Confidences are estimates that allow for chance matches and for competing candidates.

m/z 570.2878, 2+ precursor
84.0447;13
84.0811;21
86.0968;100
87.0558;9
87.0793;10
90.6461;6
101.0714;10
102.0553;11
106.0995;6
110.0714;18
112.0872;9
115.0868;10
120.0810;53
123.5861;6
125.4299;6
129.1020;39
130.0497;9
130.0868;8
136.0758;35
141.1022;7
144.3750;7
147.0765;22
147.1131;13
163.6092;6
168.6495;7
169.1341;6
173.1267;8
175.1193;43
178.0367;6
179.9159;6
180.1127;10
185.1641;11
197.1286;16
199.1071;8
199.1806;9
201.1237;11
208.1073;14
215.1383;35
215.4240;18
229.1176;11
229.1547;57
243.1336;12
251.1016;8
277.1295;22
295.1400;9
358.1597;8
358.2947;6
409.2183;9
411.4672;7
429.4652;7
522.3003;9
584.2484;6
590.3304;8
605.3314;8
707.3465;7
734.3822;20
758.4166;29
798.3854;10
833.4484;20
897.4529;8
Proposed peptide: EIVEM[Oxidation]LFSR
Est. probability: 0.90
Theoretical neutral mass: 1138.5692 Da | Precursor error: -7.2 ppm | Share of listed intensity explained: 38% | Bond coverage: 5 of 8 | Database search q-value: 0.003 | From protein: Superkiller complex protein 2 (SKIC2, Q15477) | Residues: 645-653
What each peak is: 84.0447: immonium E-H2O; 86.0968: immonium L/I; 102.0553: a1; 112.0872: immonium R-NH3; 120.0810: immonium F; 175.1193: y1; 215.1383: a2; 243.1336: b2; 409.2183: y3; 522.3003: y4; 734.3822: y6-CH4SO; 798.3854: y6; 833.4484: y7-CH4SO; 897.4529: y7

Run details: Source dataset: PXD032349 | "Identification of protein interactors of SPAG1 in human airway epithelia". Sample: Homo sapiens. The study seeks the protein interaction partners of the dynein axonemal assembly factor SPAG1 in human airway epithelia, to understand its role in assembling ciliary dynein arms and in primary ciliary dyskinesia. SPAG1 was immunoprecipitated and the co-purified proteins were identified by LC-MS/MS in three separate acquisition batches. Protease for the digest: trypsin. The instrument was Q Exactive HF, and the fragmentation method was HCD.